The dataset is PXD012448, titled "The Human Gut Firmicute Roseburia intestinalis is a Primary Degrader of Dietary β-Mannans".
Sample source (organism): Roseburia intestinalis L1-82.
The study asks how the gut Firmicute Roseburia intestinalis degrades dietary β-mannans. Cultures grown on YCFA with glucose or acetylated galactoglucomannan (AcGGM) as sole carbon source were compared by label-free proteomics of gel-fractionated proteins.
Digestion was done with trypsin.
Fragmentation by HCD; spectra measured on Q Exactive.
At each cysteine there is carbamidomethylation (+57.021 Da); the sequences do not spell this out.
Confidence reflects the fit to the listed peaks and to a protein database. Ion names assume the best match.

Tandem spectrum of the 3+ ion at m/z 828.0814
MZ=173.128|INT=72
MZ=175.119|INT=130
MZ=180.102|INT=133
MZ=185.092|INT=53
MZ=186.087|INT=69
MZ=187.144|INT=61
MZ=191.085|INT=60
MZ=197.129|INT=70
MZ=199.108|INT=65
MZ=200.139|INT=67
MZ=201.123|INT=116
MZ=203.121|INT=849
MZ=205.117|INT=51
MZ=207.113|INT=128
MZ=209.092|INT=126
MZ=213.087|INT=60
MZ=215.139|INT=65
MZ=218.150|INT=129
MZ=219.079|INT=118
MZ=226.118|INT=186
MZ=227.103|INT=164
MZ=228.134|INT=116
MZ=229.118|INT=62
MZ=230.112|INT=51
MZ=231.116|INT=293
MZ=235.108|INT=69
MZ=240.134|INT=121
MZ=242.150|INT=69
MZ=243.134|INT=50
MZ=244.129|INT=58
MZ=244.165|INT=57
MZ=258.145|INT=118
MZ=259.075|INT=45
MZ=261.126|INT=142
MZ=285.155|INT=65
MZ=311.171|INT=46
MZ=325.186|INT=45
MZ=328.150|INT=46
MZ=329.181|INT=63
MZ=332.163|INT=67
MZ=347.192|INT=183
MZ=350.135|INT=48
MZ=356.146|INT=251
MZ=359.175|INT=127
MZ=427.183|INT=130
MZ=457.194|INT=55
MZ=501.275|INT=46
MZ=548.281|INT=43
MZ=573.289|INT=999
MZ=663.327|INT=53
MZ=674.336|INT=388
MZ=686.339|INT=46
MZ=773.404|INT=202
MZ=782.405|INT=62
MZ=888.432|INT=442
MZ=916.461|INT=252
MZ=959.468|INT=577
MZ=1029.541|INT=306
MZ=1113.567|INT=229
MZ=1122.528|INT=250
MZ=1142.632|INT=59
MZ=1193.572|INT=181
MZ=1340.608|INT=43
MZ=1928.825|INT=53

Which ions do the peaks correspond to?
internal M[Oxidation]A-CO (191.085) | internal TP (199.108) | y2-H2O (200.139) | y2-NH3 (201.123) | a2 (203.121) | internal AY-CO (207.113) | internal PE-H2O (209.092) | y2 (218.150) | internal M[Oxidation]A (219.079) | internal PE (227.103) | internal VQ (228.134) | internal QT (230.112) | b2 (231.116) | internal AY (235.108) | internal DK (244.129) | internal IM[Oxidation] (261.126) | internal TPE (328.150) | y3-H2O (329.181) | internal IM[Oxidation]A (332.163) | y3 (347.192) | internal YAD (350.135) | internal PEE (356.146) | b3 (359.175) | internal PEEA (427.183) | internal TPEE (457.194) | y5 (573.289) | y6 (674.336) | y7 (773.404) | y8 (888.432) | b8 (916.461) | y9 (959.468) | b9 (1029.541) | y10 (1122.528) | b10 (1142.632) | y11 (1193.572) | y12 (1340.608)

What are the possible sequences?
MVQTNDKVIIM[Oxidation]AYADVTPEEAK
How sure: almost certain, 99%

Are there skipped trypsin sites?
Count: 1. Location: after K7.